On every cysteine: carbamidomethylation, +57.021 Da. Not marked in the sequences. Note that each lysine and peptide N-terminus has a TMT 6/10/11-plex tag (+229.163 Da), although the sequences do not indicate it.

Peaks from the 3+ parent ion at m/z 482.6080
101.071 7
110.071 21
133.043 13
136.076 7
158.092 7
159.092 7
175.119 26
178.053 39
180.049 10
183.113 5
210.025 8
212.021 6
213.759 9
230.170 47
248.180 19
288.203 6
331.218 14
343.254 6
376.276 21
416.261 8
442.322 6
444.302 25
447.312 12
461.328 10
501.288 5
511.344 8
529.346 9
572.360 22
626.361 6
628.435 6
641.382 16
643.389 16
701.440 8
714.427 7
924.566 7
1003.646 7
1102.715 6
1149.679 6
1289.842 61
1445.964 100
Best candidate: TLQCANIQLR 99%
Formula: C58[13C]4H109N18[15N]O18S; Intensity explained: 33%; Cleavages seen: 9 of 9; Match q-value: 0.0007; Protein match: Kallikrein-13 (KLK13, Q9UKR3); Position in protein: 175-184; Measured neutral mass: 1444.802 Da
Fragment matches:
101.071 7 immonium Q
110.071 21 n/a
133.043 13 immonium C(cam)
136.076 7 n/a
158.092 7 y1-NH3
159.092 7 n/a
175.119 26 y1
178.053 39 n/a
180.049 10 n/a
183.113 5 n/a
210.025 8 n/a
212.021 6 n/a
213.759 9 n/a
230.170 47 intact tag
248.180 19 n/a
288.203 6 y2
331.218 14 b1
343.254 6 n/a
376.276 21 n/a
416.261 8 y3
442.322 6 n/a
444.302 25 b2
447.312 12 n/a
461.328 10 n/a
501.288 5 n/a
511.344 8 n/a
529.346 9 y4
572.360 22 b3
626.361 6 y5-NH3
628.435 6 n/a
641.382 16 n/a
643.389 16 y5
701.440 8 n/a
714.427 7 y6
924.566 7 n/a
1003.646 7 n/a
1102.715 6 n/a
1149.679 6 n/a
1289.842 61 n/a
1445.964 100 n/a

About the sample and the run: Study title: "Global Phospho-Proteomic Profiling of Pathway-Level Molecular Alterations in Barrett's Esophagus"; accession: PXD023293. The sample analysed here came from Homo sapiens. Conditions of this sample: material: esophageal biopsy; multiplexed: Barrett's esophagus, paired adjacent normal and non-Barrett's control biopsies. Digestion: trypsin. Measurements were performed with Q Exactive HF-X as the instrument. Multiply charged fragments may be listed at their singly charged m/z, since the data were charge-deconvoluted.